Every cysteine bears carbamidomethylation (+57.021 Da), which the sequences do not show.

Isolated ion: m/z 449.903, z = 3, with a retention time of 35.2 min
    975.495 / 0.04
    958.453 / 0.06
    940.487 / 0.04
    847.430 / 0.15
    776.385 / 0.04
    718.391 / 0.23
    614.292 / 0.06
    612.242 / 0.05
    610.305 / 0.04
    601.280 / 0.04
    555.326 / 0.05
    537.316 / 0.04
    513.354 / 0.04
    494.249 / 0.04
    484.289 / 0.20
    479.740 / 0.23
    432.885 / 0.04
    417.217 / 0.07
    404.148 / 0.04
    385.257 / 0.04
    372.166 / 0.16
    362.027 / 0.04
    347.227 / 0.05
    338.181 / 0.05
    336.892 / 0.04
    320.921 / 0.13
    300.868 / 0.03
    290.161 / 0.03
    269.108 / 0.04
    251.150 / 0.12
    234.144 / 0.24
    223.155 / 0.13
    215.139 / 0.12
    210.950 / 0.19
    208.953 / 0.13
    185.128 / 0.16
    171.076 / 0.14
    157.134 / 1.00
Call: AISTQEYAHISK
Probability: 99%
Could also be: none in contention
Mods: none | Chemical formula: C59H94N16O20 | Calculated monoisotopic mass: 1346.6830 Da | Intensity explained: 67% | Bonds covered: 8 of 11 | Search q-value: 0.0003 | Protein match: Periostin isoform X1 (LOC106612876, A0A1S3T049) | Organism: Salmo salar | Residues the ladder does not order: A1-I2, S3-T4, S11-K12
Labelled peaks: a(2) 157.13, b(2) 185.13, int. HI-CO 223.16, y(2) 234.14, int. HI 251.15, int. HIS 338.18, y(3) 347.23, int. YAH 372.17, y(8)-NH3 2+ 479.74, y(4) 484.29, y(5)-H2O 537.32, y(5) 555.33, y(6) 718.39, y(7) 847.43, y(8)-NH3 958.45, y(8) 975.50

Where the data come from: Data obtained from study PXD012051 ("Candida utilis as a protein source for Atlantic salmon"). Species sampled: Salmo salar. Sample details: material: blood plasma. The proteins were cleaved with trypsin. The mass spectrometer used for acquisition was Q Exactive.